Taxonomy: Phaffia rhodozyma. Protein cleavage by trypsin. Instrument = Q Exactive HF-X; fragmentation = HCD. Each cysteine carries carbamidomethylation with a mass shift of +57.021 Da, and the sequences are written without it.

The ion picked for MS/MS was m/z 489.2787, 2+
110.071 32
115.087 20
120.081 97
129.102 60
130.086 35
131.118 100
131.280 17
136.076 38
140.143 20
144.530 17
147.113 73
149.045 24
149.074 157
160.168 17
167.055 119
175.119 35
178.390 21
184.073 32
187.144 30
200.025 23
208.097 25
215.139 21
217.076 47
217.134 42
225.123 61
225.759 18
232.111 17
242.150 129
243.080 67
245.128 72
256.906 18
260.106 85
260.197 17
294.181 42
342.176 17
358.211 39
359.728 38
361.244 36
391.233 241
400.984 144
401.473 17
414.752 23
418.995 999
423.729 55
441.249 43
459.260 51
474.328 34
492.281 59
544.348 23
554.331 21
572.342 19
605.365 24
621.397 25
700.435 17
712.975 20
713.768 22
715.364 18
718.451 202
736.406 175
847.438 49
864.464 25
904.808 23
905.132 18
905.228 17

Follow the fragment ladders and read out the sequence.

The precursor has m/z 489.2787 and charge 2+, which gives a neutral mass of 976.543 Da.

y ions, from the C-terminus, starting at water plus a proton (19.018):
y1 147.113: +128.095 = K
y2 294.181: +147.068 = F
y3 391.233: +97.052 = P
y4 492.281: +101.048 = T
y5 605.365: +113.084 = L/I
y6 736.406: +131.041 = M
y7 864.464: +128.058 = Q
Final y -> MH+: 113.09 = L/I

Peptide: LQMLTPFK | calculated mass: 976.542 Da. Caveat: nothing in these steps tells L from I.

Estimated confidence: very high, 99%
Ion assignments: 147.113 y1, 294.181 y2, 391.233 y3, 492.281 y4, 605.365 y5, 736.406 y6, 864.464 y7, 242.150 b2, 129.102 y1-H2O, 130.086 y1-NH3, 847.438 y7-NH3, 423.729 y7-H2O 2+, 225.123 b2-NH3, 459.260 int(LTPF), 120.081 imm(F)